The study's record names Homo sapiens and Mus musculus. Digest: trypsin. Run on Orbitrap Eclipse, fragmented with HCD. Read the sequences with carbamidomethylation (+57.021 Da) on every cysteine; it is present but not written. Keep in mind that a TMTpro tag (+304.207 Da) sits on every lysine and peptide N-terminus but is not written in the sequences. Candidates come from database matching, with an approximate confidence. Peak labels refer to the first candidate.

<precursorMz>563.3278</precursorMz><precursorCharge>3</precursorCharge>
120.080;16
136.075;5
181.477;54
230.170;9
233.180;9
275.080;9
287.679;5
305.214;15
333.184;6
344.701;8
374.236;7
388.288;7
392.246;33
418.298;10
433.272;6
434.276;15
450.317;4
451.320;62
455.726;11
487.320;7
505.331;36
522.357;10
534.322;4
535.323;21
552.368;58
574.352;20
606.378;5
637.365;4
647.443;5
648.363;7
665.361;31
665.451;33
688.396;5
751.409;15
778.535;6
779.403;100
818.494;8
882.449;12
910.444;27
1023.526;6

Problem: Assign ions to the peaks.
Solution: y1 +K 451.320 | y2 +T 552.368 | y3 +L 665.451 | y4 +L 778.535 | b1 +S 392.246 | b2 +I 505.331 | b3 +C 665.361 | b4 +N 779.403 | b5 +M 910.444 | b6 +L 1023.526 | y3-18 647.443 | b2-18 487.320 | a3 637.365 | a4 751.409 | a5 882.449 | internal CN 275.080 | cleaved tag 305.214

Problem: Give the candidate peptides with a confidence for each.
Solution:
1) SICNMLLTK | 0.99

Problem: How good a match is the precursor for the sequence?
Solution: -2.5 ppm, based on a calculated m/z of 563.3292.

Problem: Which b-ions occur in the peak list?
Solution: b1, b2, b3, b4, b5 and b6.

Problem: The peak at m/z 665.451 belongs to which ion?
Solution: The ion observed at m/z 665.451 is y3. It represents the last 3 residues (LTK), charge 1+.

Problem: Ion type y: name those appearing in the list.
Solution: y1, y2, y3 and y4.